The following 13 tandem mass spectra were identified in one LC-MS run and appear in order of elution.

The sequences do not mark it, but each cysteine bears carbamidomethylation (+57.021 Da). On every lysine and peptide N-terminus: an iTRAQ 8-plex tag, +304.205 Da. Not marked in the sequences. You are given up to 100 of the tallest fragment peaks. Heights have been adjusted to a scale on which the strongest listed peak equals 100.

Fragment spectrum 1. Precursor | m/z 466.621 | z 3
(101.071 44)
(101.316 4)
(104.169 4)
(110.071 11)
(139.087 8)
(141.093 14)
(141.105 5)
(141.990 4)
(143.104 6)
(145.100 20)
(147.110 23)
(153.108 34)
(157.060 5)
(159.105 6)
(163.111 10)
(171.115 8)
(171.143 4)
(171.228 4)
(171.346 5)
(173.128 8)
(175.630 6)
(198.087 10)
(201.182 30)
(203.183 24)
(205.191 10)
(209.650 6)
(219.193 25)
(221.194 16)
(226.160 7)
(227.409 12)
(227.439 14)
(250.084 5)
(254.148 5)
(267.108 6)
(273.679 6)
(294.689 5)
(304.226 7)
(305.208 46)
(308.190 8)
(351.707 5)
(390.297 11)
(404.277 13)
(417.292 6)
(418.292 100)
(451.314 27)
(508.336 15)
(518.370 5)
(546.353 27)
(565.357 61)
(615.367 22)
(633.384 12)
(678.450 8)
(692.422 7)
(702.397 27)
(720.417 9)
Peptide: IQSSLGGK
Match confidence: very high
Runners-up: none close
Annotation: 418.292 = b1 | 565.357 = y3 | 305.208 = cleaved tag | 101.071 = immonium Q | 546.353 = b2 | 451.314 = y1 | 702.397 = b4-H2O | 615.367 = b3-H2O | 508.336 = y2 | 633.384 = b3 | 390.297 = a1 | 720.417 = b4 | 678.450 = y4 | 226.160 = y1++ | 692.422 = a4

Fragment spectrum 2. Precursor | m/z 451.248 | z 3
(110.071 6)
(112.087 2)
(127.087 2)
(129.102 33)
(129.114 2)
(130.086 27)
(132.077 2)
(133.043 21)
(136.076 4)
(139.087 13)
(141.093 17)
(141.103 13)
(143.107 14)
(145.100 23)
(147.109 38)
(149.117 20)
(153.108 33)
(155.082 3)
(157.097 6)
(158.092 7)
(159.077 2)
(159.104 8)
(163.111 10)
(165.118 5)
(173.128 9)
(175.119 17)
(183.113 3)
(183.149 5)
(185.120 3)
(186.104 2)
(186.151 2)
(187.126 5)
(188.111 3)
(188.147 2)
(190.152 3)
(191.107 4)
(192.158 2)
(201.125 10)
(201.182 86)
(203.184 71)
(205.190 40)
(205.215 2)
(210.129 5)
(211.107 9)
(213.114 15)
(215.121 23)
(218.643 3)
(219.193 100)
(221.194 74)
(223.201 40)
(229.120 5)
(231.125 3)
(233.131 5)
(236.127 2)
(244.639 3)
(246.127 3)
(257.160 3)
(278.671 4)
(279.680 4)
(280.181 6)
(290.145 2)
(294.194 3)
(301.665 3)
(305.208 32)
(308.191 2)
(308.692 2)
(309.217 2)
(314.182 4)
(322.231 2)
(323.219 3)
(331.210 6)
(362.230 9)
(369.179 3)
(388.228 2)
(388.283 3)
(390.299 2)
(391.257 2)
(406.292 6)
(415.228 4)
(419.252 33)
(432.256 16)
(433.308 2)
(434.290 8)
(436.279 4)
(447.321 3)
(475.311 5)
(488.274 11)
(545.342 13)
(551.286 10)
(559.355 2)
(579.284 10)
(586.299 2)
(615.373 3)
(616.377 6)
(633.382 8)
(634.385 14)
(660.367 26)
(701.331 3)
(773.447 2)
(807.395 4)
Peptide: NCIDITGVR
Match confidence: high
Runners-up: none close
Annotation: 419.252 = b1 | 660.367 = y6 | 133.043 = immonium C(cam) | 175.119 = y1 | 432.256 = y4 | 545.342 = y5 | 551.286 = a2 | 579.284 = b2 | 158.092 = y1-NH3 | 331.210 = y3 | 314.182 = y3-NH3 | 415.228 = y4-NH3 | 807.395 = b4 | 257.160 = y2-NH3 | 391.257 = a1 | 112.087 = immonium R-NH3 | 773.447 = y7 | 129.114 = immonium R

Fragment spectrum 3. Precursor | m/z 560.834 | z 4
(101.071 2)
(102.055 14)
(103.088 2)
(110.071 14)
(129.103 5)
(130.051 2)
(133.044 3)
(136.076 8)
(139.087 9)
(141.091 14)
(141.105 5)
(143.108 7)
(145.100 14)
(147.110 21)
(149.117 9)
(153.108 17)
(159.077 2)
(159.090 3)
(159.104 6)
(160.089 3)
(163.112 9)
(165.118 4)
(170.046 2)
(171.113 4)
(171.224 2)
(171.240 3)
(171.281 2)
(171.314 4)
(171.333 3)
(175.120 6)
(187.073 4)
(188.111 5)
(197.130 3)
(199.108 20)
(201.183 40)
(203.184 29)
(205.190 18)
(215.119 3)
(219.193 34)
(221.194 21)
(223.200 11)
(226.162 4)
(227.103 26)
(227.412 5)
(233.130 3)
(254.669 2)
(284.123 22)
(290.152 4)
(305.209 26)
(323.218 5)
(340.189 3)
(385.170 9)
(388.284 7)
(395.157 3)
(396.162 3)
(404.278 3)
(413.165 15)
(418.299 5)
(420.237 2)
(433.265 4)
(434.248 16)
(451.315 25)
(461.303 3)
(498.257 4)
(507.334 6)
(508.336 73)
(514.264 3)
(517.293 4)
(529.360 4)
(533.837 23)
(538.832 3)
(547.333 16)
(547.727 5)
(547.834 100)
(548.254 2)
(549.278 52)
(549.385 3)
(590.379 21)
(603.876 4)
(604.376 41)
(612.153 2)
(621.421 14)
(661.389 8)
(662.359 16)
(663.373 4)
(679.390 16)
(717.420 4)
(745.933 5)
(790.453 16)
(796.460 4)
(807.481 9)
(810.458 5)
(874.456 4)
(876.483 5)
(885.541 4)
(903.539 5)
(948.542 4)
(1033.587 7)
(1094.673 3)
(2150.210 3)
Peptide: EDLKLPEGELGK
Match confidence: very high
Runners-up: none close
Annotation: 547.834 = b4++ | 508.336 = y2 | 549.278 = b2 | 604.376 = b5++ | 305.209 = cleaved tag | 451.315 = y1 | 284.123 = internal PEG | 434.248 = b1 | 662.359 = b3 | 790.453 = y5-NH3 | 413.165 = internal PEGE | 621.421 = y3 | 102.055 = immonium E | 807.481 = y5 | 1033.587 = y7 | 745.933 = b8++ | 810.458 = b9++ | 717.420 = b7++ | 517.293 = y7++ | 226.162 = y1++ | 538.832 = b4-H2O++ | 1094.673 = b4 | 254.669 = y2++

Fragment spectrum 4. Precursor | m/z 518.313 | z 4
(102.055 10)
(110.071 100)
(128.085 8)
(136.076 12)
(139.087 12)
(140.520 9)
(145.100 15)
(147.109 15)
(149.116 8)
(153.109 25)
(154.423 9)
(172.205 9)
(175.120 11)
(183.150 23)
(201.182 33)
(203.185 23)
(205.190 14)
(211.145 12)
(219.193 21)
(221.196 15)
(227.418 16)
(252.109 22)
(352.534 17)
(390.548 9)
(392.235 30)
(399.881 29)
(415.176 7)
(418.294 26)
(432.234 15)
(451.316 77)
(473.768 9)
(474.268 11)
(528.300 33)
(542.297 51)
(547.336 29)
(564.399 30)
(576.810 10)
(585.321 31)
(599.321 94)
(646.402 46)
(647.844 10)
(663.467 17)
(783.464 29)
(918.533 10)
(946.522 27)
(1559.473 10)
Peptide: LEVHYHNPLVIK
Match confidence: very high
Runners-up: none close
Annotation: 110.071 = immonium H | 599.321 = b7++ | 451.316 = y1 | 542.297 = b6++ | 646.402 = b3 | 392.235 = b4++ | 564.399 = y2 | 399.881 = b7+++ | 547.336 = b2 | 783.464 = b4 | 946.522 = b5 | 418.294 = b1 | 183.150 = internal PL-CO | 252.109 = internal HN | 663.467 = y3 | 432.234 = b8+++ | 211.145 = internal PL | 136.076 = immonium Y | 474.268 = b5++ isotope | 647.844 = b8++ | 102.055 = immonium E | 918.533 = a5 | 473.768 = b5++

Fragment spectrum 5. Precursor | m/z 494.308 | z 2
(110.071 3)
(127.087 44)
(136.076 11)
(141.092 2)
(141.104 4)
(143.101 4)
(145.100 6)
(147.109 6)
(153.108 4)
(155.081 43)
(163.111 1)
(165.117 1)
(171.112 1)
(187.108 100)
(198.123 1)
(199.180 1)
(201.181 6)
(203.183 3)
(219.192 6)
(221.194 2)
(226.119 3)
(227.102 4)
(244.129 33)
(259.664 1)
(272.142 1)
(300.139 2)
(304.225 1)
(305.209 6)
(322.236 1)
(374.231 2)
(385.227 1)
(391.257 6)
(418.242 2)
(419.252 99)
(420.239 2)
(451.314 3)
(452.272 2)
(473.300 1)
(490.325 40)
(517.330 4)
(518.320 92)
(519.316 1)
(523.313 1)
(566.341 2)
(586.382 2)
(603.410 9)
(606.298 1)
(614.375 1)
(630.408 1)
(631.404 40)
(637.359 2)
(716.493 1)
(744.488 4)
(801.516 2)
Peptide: NVIIGPA
Match confidence: high
Runners-up: none close
Annotation: 187.108 = y2 | 419.252 = b1 | 518.320 = b2 | 127.087 = internal GP-CO | 155.081 = internal GP | 631.404 = b3 | 490.325 = a2 | 244.129 = y3 | 603.410 = a3 | 391.257 = a1 | 305.209 = cleaved tag | 744.488 = b4 | 226.119 = y3-H2O | 801.516 = b5 | 614.375 = b3-NH3 | 716.493 = a4 | 171.112 = internal IG

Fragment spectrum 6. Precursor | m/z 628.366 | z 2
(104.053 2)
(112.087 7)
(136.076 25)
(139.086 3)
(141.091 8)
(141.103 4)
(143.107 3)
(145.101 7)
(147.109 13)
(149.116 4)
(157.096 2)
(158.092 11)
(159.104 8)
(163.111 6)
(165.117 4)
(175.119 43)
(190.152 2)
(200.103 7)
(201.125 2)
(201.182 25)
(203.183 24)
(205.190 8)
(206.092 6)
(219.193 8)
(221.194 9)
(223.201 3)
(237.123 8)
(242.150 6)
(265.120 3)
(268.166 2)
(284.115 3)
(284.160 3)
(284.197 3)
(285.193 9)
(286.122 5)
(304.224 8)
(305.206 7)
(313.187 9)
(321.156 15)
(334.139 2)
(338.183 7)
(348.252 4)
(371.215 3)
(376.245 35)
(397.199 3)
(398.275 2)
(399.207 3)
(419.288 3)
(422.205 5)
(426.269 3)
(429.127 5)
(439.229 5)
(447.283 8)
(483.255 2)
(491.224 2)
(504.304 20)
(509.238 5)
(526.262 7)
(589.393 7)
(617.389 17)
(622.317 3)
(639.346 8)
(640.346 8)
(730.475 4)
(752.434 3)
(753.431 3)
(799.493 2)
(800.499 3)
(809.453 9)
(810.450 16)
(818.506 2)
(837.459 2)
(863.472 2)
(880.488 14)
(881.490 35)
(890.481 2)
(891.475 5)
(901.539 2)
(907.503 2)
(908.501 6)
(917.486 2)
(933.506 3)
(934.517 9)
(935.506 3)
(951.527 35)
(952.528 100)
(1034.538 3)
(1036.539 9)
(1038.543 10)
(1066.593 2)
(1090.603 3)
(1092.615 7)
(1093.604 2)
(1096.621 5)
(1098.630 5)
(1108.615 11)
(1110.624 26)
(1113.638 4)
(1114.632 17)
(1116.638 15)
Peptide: AAGLLSTYR
Match confidence: very high
Runners-up: none close
Annotation: 175.119 = y1 | 376.245 = b1 | 136.076 = immonium Y | 504.304 = b3 | 617.389 = b4 | 321.156 = y2-NH3 | 880.488 = y8 | 158.092 = y1-NH3 | 809.453 = y7 | 447.283 = b2 | 639.346 = y5 | 338.183 = y2 | 526.262 = y4 | 589.393 = a4 | 112.087 = immonium R-NH3 | 242.150 = internal AGL | 422.205 = y3-NH3 | 509.238 = y4-NH3 | 439.229 = y3 | 730.475 = b5 | 348.252 = a1 | 419.288 = a2 | 752.434 = y6 | 622.317 = y5-NH3 | 284.197 = internal GLL | 863.472 = y8-NH3 | 799.493 = b6-H2O

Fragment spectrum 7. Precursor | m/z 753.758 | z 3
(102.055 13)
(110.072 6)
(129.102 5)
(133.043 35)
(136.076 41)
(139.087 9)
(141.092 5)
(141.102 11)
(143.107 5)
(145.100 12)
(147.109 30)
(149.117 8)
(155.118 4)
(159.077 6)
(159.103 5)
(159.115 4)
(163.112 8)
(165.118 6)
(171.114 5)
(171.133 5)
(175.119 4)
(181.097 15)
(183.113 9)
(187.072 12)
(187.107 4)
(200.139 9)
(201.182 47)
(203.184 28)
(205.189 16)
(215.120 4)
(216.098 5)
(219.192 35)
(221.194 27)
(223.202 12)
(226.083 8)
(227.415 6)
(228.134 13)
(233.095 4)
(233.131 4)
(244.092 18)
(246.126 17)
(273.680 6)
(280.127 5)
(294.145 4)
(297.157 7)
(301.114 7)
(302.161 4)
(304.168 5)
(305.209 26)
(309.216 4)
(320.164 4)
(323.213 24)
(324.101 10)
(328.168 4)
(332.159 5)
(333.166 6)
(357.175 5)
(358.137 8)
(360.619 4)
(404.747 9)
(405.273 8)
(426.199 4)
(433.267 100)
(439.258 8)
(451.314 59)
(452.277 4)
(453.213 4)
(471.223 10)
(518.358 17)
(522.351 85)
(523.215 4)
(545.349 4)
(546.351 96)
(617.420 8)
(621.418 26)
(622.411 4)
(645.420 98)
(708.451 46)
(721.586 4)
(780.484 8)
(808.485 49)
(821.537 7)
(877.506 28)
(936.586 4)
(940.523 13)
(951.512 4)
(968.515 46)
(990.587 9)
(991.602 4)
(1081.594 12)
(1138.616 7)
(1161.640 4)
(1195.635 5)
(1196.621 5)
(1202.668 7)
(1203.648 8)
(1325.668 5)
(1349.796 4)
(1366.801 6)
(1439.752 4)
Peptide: QIVYCIGGENLSVAK
Match confidence: very high
Runners-up: none close
Annotation: 433.267 = b1 | 645.420 = b3 | 546.351 = b2 | 522.351 = y2 | 451.314 = y1 | 808.485 = b4 | 968.515 = b5 | 708.451 = y4 | 136.076 = immonium Y | 133.043 = immonium C(cam) | 621.418 = y3 | 305.209 = cleaved tag | 244.092 = internal EN | 518.358 = a2 | 102.055 = immonium E | 228.134 = internal NL | 1081.594 = b6 | 187.072 = internal GE | 324.101 = internal YC | 200.139 = internal NL-CO | 617.420 = a3 | 405.273 = a1 | 780.484 = a4 | 821.537 = y5 | 1138.616 = b7 | 301.114 = internal GEN | 159.077 = internal GE-CO | 216.098 = internal EN-CO | 357.175 = internal ENL | 1195.635 = b8 | 187.107 = internal SV | 1161.640 = y9-NH3

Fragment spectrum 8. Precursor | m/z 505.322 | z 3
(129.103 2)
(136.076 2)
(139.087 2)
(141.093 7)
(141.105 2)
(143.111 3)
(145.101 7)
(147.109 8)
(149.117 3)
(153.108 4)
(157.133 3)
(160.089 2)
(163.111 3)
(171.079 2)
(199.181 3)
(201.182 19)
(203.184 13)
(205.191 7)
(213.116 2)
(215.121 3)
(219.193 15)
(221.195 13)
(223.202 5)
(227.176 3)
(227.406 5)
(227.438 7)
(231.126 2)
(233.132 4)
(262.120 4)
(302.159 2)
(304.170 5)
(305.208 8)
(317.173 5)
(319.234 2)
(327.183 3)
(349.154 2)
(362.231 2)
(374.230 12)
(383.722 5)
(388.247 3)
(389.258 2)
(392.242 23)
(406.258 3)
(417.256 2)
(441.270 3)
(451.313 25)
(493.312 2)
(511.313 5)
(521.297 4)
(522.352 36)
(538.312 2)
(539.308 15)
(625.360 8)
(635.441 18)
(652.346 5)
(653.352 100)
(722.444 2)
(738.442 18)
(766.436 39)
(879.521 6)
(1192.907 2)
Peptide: SFNLIIAK
Match confidence: very high
Runners-up: none close
Annotation: 653.352 = b3 | 766.436 = b4 | 522.352 = y2 | 451.313 = y1 | 392.242 = b1 | 635.441 = y3 | 738.442 = a4 | 539.308 = b2 | 305.208 = cleaved tag | 625.360 = a3 | 879.521 = b5 | 511.313 = a2 | 262.120 = internal FN | 521.297 = b2-H2O | 199.181 = internal LI-CO | 227.176 = internal LI

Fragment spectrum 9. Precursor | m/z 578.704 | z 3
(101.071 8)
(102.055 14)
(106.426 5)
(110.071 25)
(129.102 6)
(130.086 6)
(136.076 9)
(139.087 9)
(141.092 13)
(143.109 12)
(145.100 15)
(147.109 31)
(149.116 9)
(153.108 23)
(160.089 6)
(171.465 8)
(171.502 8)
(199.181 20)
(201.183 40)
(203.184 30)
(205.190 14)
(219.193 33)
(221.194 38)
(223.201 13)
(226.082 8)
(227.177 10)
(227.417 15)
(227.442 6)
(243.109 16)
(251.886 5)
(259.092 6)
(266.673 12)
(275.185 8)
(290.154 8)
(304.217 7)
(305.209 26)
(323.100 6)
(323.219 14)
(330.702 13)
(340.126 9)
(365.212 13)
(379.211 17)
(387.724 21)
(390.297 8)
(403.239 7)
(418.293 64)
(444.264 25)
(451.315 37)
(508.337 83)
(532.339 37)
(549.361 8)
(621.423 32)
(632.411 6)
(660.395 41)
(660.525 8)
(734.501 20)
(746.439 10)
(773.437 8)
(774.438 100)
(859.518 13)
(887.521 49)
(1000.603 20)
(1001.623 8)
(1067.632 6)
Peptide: LNQNILLLGK
Match confidence: very high
Runners-up: none close
Annotation: 774.438 = b4 | 508.337 = y2 | 418.293 = b1 | 887.521 = b5 | 660.395 = b3 | 532.339 = b2 | 451.315 = y1 | 621.423 = y3 | 305.209 = cleaved tag | 1000.603 = b6 | 734.501 = y4 | 243.109 = internal NQ | 746.439 = a4 | 101.071 = immonium Q | 390.297 = a1

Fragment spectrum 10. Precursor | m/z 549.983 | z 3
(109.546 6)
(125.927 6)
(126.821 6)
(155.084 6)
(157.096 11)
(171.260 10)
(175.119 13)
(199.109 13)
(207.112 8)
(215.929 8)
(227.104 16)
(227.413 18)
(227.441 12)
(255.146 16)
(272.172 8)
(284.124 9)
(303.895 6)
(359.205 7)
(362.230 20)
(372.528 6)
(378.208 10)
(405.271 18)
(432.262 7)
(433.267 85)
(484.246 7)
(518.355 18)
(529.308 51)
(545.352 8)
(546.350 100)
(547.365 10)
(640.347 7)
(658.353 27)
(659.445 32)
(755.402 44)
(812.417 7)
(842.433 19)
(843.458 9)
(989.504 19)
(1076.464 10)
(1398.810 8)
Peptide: GALIFSPEGLSPR
Match confidence: very high
Runners-up: none close
Annotation: 546.350 = b3 | 433.267 = b2 | 529.308 = y5 | 755.402 = y7 | 659.445 = b4 | 658.353 = y6 | 362.230 = b1 | 989.504 = y9 | 842.433 = y8 | 518.355 = a3 | 405.271 = a2 | 255.146 = y2-NH3 | 227.104 = internal PE | 199.109 = internal PE-CO | 175.119 = y1 | 378.208 = y7++ | 284.124 = internal PEG | 272.172 = y2 | 359.205 = y3 | 640.347 = y6-H2O

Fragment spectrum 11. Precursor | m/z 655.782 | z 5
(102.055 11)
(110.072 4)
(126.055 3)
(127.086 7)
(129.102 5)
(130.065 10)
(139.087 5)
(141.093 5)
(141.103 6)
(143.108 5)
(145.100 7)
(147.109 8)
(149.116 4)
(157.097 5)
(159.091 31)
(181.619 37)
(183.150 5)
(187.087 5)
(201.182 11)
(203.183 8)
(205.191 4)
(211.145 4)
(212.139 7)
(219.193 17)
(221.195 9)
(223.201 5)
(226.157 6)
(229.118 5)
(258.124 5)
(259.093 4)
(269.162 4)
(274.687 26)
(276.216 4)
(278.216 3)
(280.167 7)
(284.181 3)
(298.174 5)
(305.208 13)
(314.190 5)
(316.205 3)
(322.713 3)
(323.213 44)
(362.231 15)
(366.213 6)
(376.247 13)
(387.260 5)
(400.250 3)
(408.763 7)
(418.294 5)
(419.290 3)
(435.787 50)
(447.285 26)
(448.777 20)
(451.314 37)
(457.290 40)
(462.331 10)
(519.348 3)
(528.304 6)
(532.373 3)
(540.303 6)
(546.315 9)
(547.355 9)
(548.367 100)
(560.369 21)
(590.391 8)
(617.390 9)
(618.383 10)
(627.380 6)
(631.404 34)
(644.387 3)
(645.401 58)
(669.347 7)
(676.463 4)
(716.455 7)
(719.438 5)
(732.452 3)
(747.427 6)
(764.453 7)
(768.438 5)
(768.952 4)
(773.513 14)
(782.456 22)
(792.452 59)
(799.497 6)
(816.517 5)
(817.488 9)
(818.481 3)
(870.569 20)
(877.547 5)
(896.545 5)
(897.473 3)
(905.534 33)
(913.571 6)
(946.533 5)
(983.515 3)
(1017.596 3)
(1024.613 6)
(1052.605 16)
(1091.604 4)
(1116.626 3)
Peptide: AAIAWEANKPLSIEEVEVAPPK
Match confidence: very high
Runners-up: none close
Annotation: 548.367 = y2 | 323.213 = y3++ | 451.314 = y1 | 631.404 = b4 | 159.091 = immonium W | 274.687 = y2++ | 447.285 = b2 | 782.456 = b9++ | 560.369 = b3 | 305.208 = cleaved tag | 376.247 = b1 | 102.055 = immonium E | 618.383 = internal ANK | 817.488 = b5 | 716.455 = y4 | 226.157 = y1++ | 747.427 = internal EANK | 540.303 = internal PLSIE | 298.174 = internal PLS | 946.533 = b6 | 1116.626 = b15++ | 532.373 = a3 | 419.290 = a2

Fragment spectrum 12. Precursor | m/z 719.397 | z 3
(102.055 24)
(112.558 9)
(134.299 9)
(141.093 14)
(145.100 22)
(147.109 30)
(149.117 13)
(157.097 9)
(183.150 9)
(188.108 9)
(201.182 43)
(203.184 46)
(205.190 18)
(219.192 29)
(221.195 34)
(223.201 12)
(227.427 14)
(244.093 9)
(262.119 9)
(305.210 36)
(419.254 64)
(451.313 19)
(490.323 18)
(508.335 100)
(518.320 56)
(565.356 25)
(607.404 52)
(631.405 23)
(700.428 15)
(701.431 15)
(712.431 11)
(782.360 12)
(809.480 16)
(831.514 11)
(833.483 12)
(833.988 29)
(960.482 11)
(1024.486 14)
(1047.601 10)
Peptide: NSM(ox)EIEIPLPFGGK
Match confidence: very high
Runners-up: none close
Annotation: 508.335 = y2 | 419.254 = b1 | 305.210 = cleaved tag | 565.356 = y3 | 102.055 = immonium E | 451.313 = y1 | 490.323 = y2-H2O | 809.480 = y5 | 1024.486 = b6 | 782.360 = b4 | 712.431 = y4 | 960.482 = b6-CH4SO | 262.119 = internal FGG

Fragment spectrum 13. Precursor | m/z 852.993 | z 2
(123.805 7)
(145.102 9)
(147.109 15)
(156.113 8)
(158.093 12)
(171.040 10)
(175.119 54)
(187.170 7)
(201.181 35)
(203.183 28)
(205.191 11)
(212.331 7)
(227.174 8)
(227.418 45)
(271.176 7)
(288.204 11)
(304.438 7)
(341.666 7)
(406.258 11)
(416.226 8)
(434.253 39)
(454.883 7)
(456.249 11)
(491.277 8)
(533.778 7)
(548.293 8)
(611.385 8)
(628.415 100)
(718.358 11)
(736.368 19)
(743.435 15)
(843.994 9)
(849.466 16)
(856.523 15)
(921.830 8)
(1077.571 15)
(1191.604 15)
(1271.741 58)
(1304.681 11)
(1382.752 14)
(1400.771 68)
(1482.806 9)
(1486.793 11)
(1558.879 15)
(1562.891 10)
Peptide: EGGTSILDNLLLR
Match confidence: very high
Runners-up: none close
Annotation: 628.415 = y5 | 1400.771 = b11-NH3 | 1271.741 = y12 | 175.119 = y1 | 434.253 = b1 | 736.368 = b5 | 849.466 = b6 | 743.435 = y6 | 856.523 = y7 | 1077.571 = b8 | 1191.604 = b9 | 158.093 = y1-NH3 | 406.258 = a1 | 288.204 = y2 | 718.358 = b5-H2O | 1304.681 = b10 | 843.994 = p-H2O++ | 491.277 = b2 | 611.385 = y5-NH3 | 227.174 = internal IL | 548.293 = b3 | 271.176 = y2-NH3

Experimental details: Species of origin: Capra hircus. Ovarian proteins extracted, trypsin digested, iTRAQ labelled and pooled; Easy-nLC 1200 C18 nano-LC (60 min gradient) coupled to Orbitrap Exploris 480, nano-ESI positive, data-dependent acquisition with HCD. The sample: strain: Anhui white goat; material: ovary; itraq mix: prepubertal and pubertal ovaries. Digested with trypsin.